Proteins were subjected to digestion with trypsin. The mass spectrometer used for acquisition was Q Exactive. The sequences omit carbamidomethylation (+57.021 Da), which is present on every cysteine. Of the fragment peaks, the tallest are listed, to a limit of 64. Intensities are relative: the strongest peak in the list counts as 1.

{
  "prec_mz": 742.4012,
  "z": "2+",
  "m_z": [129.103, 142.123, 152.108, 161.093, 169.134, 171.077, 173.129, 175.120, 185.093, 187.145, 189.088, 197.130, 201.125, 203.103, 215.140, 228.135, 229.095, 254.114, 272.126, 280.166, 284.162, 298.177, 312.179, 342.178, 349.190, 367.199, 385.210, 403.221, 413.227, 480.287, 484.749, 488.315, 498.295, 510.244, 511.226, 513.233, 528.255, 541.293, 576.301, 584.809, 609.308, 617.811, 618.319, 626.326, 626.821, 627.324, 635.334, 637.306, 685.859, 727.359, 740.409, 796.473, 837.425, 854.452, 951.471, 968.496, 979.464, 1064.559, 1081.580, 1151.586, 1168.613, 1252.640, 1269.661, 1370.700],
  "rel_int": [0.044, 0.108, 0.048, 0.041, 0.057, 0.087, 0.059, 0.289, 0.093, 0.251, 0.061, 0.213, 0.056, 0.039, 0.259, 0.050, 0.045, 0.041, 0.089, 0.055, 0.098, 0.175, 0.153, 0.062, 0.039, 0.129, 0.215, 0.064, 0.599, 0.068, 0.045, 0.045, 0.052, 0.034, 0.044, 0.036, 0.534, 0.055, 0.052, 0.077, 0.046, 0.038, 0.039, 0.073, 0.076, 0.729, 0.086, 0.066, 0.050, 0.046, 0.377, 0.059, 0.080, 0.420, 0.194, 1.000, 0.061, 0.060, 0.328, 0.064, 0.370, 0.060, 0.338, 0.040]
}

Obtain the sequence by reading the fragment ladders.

In neutral form, the 2+ precursor at m/z 742.4012 has a mass of 1482.788 Da.

y series, C-terminal end first, starting from the mass of water plus a proton (19.018):
y1 175.120: +156.102 = R
y2 312.179: +137.059 = H
y3 413.227: +101.048 = T
y4 528.255: +115.028 = D
y5 627.324: +99.069 = V
y6 740.409: +113.085 = L/I
y7 854.452: +114.043 = N
y8 968.496: +114.044 = N
y9 1081.580: +113.084 = L/I
y10 1168.613: +87.033 = S
y11 1269.661: +101.048 = T
y12 1370.700: +101.039 = T
Subtract the last y ion from the whole peptide (MH+): 113.10 = L/I

Take a proton (1.007) as the start and read the b series from the N-terminus:
b2 215.140: +214.133 = a gap that could be L/I + T
b4 403.221: +188.081 = a gap that could be G + M, or S + T

matched_peptide = LTTSLNNLVDTHR; calculated_mass = 1482.779 Da. Telling L from I takes more than these masses.

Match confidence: 99%
Peak labels: 161.09 (TS-CO internal) | 171.08 (TS-H2O internal) | 173.13 (SL-CO internal) | 175.12 (y1) | 185.09 (TT-H2O internal) | 187.15 (a2) | 189.09 (TS internal) | 197.13 (b2-H2O) | 201.13 (SL internal) | 203.10 (TT internal) | 215.14 (b2) | 228.14 (LN internal) | 229.10 (NN internal) | 298.18 (b3-H2O) | 312.18 (y2) | 342.18 (LNN internal) | 385.21 (b4-H2O) | 403.22 (b4) | 413.23 (y3) | 484.75 (y8^2+) | 498.30 (b5-H2O) | 510.24 (y4-H2O) | 511.23 (y4-NH3) | 528.26 (y4) | 541.29 (y9^2+) | 576.30 (y10-NH3^2+) | 584.81 (y10^2+) | 609.31 (y5-H2O) | 626.33 (y11-H2O^2+) | 626.82 (y11-NH3^2+) | 627.32 (y5) | 635.33 (y11^2+) | 685.86 (y12^2+) | 727.36 (b7-NH3) | 740.41 (y6) | 837.43 (y7-NH3) | 854.45 (y7) | 951.47 (y8-NH3) | 968.50 (y8) | 1064.56 (y9-NH3) | 1081.58 (y9) | 1151.59 (y10-NH3) | 1168.61 (y10) | 1252.64 (y11-NH3) | 1269.66 (y11) | 1370.70 (y12)